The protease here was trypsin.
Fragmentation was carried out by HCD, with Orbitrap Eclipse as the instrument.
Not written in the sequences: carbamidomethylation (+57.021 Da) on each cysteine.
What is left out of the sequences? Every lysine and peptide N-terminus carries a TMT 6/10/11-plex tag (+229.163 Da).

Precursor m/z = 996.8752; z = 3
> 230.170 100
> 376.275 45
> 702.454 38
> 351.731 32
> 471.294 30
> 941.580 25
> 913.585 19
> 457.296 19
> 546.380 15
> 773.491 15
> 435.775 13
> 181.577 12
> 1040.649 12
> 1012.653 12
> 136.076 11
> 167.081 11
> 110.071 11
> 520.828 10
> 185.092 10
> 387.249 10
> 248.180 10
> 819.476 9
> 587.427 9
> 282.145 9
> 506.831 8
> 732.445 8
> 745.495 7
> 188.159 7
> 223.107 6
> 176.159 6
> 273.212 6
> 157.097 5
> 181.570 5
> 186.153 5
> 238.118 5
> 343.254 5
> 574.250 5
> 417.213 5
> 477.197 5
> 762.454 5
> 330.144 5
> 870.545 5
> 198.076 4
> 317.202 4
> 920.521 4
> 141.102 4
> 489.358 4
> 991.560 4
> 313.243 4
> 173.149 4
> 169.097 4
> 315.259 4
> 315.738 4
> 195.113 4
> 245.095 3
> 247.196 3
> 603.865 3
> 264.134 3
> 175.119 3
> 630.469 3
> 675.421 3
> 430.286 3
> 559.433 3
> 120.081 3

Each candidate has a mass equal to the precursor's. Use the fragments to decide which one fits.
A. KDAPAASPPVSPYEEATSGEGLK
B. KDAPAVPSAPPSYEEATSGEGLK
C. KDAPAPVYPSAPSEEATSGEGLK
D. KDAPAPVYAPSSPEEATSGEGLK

B
Totals of matched b and y ions: 17 for A, 19 for B, 17 for C and 17 for D.

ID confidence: 0.99
Peaks accounted for: 230.170 is tag ion, 376.275 is y(1), 702.454 is b(2), 351.731 is b(2)++, 471.294 is b(5)++, 941.580 is b(5), 913.585 is a(5), 546.380 is y(3), 773.491 is b(3), 435.775 is b(4)++, 1040.649 is b(6), 1012.653 is a(6), 136.076 is Imm-Y, 167.081 is int PS-H2O, 520.828 is b(6)++, 185.092 is int PS, 387.249 is b(3)++, 819.476 is y(6), 587.427 is b(1), 282.145 is int PPS, 732.445 is y(5), 745.495 is a(3), 157.097 is int PS-CO, 574.250 is int PPSYE, 477.197 is int PSYE, 870.545 is b(4), 920.521 is y(7), 141.102 is int AP-CO, 489.358 is y(2), 991.560 is y(8), 169.097 is int AP, 195.113 is int PP, 603.865 is b(8)-H2O++, 264.134 is int PPS-H2O, 675.421 is y(4), 559.433 is a(1)